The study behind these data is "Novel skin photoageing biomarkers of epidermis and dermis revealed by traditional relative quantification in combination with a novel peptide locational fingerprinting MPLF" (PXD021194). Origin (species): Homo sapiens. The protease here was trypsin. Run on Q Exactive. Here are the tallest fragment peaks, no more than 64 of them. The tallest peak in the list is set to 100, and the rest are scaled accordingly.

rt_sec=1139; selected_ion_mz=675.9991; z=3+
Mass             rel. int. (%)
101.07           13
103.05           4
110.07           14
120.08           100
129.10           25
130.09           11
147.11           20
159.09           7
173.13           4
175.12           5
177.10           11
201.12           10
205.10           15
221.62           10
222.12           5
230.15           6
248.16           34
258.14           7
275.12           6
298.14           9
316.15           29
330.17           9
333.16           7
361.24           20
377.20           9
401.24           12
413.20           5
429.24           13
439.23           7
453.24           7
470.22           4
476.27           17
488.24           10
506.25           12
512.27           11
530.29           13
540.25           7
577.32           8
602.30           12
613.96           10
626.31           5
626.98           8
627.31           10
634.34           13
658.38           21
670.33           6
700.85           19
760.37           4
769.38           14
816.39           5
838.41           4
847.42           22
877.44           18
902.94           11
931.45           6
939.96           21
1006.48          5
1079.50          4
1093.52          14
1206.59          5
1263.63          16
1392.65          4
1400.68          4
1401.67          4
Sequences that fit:
1. FGQGVHHGLSEGWKETEK | near certain, 99%
Chemical formula: C90H132N26O28
Explained intensity: 64%
Cleavages seen: 13 of 17
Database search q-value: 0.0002
Source protein: Suprabasin (SBSN, Q6UWP8)
Organism: Homo sapiens
Order not fixed by the main ion series: G4-V5, G8-L9, G12-W13, T16-E17
Interpreted peaks: immonium Q (101.07); immonium H (110.07); immonium F (120.08); y_1-H2O (129.10); y_1-NH3 (130.09); y_1 (147.11); immonium W (159.09); int LS-CO (173.13); a_2 (177.10); int LS (201.12); b_2 (205.10); y_2-H2O (258.14); int HH (275.12); int LSE (330.17); b_3 (333.16); y_3 (377.20); y_7^2+ (439.23); y_4-H2O (488.24); y_4 (506.25); b_6 (626.31); y_17^3+ (626.98); y_17^3+ isotope (627.31); y_5 (634.34); p-NH3^3+ (670.33); y_12^2+ (700.85); y_13-H2O^2+ (760.37); y_13^2+ (769.38); b_15-H2O^2+ (816.39); y_15-H2O^2+ (838.41); y_15^2+ (847.42); y_7 (877.44); y_16-NH3^2+ (902.94); y_17^2+ (939.96); y_8 (1006.48); y_9 (1093.52); y_11 (1263.63); b_13 (1392.65); y_12 (1400.68)